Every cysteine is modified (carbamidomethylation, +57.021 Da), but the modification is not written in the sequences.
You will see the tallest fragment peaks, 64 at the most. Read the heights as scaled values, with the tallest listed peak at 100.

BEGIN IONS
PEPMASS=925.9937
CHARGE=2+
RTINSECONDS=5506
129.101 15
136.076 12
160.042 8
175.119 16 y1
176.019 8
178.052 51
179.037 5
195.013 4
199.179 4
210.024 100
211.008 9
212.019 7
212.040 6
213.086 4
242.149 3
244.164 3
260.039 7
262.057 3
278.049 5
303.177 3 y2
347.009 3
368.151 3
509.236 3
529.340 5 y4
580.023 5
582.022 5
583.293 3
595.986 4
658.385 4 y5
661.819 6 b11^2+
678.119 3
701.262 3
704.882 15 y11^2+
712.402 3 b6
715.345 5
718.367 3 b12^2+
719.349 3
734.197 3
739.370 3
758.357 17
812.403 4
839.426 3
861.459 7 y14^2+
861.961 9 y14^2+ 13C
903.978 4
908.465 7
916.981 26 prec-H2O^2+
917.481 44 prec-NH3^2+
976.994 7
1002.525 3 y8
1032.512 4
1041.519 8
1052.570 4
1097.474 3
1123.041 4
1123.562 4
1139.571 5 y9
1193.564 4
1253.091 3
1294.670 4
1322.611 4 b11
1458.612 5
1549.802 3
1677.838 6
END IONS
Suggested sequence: ELAELRHSQEELLQR
Reliability: very strong
Other possibilities: none close
Calculated mass: 1849.9646 Da
Precursor error: +4.4 ppm
Backbone bonds with an ion: 9 of 14
From protein: Enhancer of mRNA-decapping protein 4 (EDC4, Q6P2E9)
Position in protein: 960-974
Species: Homo sapiens
Observed mass: 1849.973 Da

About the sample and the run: Species listed for the study: Homo sapiens and Mus musculus. Cleavage enzyme: trypsin. Run on Q Exactive.